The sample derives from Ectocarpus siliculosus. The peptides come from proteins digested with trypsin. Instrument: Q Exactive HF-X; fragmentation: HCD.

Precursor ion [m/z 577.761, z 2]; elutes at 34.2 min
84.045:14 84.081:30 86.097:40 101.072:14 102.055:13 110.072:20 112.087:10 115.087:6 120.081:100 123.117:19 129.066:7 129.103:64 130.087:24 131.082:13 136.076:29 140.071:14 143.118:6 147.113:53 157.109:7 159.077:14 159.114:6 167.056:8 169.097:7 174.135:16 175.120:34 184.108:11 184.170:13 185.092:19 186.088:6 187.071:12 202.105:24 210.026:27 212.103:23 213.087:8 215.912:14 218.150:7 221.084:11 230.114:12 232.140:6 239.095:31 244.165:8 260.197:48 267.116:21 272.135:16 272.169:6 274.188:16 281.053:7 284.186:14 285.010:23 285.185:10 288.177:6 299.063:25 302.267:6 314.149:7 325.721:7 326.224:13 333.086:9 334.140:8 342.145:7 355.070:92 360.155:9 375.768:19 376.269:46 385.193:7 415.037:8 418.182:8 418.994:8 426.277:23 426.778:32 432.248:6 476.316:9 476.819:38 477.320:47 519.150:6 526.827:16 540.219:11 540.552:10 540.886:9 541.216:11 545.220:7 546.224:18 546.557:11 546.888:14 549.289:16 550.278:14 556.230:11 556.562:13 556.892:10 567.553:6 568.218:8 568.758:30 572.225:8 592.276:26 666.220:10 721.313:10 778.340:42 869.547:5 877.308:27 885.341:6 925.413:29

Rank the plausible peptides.
QTFGEC[Carbamidomethyl]GDIK
Conf.: confident, 99%

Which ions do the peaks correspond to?
84.045: E-H2O immonium
84.081: K-NH3 immonium
86.097: L/I immonium
101.072: a1
102.055: E immonium
120.081: F immonium
129.103: y1-H2O
130.087: y1-NH3
147.113: y1
212.103: b2-H2O
213.087: b2-NH3
230.114: b2
260.197: y2
333.086: C[Carbamidomethyl]GD internal
334.140: FGE internal
360.155: b3-NH3
432.248: y4
546.224: b5-NH3
568.758: precursor-H2O++
592.276: y5
721.313: y6
778.340: y7
877.308: b8-H2O
925.413: y8